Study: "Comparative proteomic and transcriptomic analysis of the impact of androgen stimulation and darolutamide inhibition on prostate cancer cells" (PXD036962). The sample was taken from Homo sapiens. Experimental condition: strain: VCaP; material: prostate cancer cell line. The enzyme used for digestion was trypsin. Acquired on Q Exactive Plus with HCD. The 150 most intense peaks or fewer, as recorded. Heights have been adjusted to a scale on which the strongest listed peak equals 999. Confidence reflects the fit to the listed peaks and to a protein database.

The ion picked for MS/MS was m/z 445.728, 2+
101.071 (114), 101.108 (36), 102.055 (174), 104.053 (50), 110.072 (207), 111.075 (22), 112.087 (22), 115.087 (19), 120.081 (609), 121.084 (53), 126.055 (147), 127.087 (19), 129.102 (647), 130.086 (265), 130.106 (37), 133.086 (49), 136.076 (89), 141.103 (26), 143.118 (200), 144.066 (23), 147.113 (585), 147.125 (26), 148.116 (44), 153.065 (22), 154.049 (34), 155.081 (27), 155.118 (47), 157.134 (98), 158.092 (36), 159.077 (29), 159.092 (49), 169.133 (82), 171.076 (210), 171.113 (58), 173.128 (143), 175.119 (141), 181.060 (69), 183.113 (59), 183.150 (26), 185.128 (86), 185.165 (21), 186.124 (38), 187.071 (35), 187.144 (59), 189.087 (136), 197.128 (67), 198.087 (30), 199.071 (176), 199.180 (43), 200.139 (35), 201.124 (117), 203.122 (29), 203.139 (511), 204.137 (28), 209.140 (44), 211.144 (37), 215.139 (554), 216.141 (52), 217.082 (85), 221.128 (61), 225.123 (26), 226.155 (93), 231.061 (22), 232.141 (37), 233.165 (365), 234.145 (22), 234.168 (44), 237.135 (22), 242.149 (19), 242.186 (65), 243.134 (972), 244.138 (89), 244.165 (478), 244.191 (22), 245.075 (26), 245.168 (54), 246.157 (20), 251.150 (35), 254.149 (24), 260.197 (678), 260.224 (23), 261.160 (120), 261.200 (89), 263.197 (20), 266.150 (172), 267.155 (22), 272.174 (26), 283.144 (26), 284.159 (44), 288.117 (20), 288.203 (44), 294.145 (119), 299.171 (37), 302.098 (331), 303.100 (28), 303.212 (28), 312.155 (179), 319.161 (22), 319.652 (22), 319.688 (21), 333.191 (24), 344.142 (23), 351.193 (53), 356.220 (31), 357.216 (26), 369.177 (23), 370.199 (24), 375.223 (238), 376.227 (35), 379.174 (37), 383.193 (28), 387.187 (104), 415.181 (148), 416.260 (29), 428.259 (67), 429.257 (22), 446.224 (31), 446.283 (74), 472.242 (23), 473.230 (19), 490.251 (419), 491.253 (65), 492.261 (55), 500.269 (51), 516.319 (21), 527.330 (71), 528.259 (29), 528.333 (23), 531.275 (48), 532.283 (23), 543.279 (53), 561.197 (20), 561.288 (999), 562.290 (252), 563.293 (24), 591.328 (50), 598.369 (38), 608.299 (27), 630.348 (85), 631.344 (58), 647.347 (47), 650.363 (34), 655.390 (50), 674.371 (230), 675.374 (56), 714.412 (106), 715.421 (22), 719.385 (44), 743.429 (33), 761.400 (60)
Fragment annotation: y1 +K (147.113), y2 +L (260.197), y3 +D (375.223), y4 +D (490.251), y5 +A (561.288), y6 +L (674.371), y7 +S (761.400), b2 +ES (217.082), y1-H2O (129.102), y1-NH3 (130.086), y2-H2O (242.186), y3-H2O (357.216), y4-H2O (472.242), y5-H2O (543.279), b2-H2O (199.071), b3-H2O (312.155), b4-H2O (383.193), a1 (102.055), a2 (189.087), internal ADD (302.098), internal DDL (344.142), internal SLAD (387.187), internal LADD (415.181), imm. K (101.108), y1-H2O+i (130.106), y1+i (148.116), y2+i (261.200), internal ADD+i (303.100), y3+i (376.227), y4+i (491.253), y5+i (562.290), y5+2i (563.293), y6+i (675.374)
Rank 1: ESLADDLK, probability 0.99
Molecular formula: C37H63N9O16
Theoretical neutral mass: 889.4393 Da
Bonds covered: 7 of 7
Protein match: WD repeat, SAM and U-box domain-containing protein 1 (WDSUB1, Q8N9V3)
Position in protein: 369-376
Neutral mass: 889.441 Da